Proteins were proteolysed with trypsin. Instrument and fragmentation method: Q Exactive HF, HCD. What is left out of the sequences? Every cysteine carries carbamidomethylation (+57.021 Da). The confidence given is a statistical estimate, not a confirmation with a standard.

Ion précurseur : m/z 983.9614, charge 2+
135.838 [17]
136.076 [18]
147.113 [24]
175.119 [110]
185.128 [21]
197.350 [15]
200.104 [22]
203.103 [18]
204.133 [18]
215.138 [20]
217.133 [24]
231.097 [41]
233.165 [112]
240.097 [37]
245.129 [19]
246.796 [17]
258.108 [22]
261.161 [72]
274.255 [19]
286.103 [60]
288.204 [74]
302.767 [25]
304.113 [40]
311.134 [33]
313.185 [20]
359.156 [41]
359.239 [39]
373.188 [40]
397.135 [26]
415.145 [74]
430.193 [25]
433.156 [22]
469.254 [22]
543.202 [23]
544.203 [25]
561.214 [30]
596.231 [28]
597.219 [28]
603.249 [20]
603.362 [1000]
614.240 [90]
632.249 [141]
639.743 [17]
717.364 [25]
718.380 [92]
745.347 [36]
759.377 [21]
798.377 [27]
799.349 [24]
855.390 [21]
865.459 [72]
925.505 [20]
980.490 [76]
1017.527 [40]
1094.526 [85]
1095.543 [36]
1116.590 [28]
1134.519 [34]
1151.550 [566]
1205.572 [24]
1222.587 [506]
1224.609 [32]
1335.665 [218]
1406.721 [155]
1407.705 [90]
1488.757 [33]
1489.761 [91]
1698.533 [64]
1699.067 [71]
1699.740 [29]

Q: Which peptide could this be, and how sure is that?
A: SDTEQALAGNDFDPFALR, near certain, 99%

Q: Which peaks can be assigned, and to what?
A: 175.12 y1 | 185.13 internal-AL | 200.10 internal-QA | 203.10 internal-TE-CO | 217.13 internal-PF-CO | 231.10 internal-TE | 240.10 internal-EQ-H2O | 245.13 internal-PF | 258.11 internal-EQ | 286.10 b3-H2O | 288.20 y2 | 304.11 b3 | 313.19 internal-QAL | 359.16 internal-TEQ | 359.24 y3 | 415.15 b4-H2O | 430.19 internal-TEQA | 433.16 b4 | 543.20 b5-H2O | 561.21 b5 | 603.36 y5 | 614.24 b6-H2O | 632.25 b6 | 718.38 y6 | 745.35 b7 | 759.38 y14-NH3^2 | 798.38 b8-H2O | 799.35 b8-NH3 | 855.39 b9-H2O | 865.46 y7 | 980.49 y8 | 1094.53 y9 | 1134.52 y10-NH3 | 1151.55 y10 | 1205.57 y11-NH3 | 1222.59 y11 | 1335.67 y12 | 1406.72 y13

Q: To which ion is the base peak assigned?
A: m/z 603.362 is due to y5, that is, the last 5 residues (PFALR), charge 1+.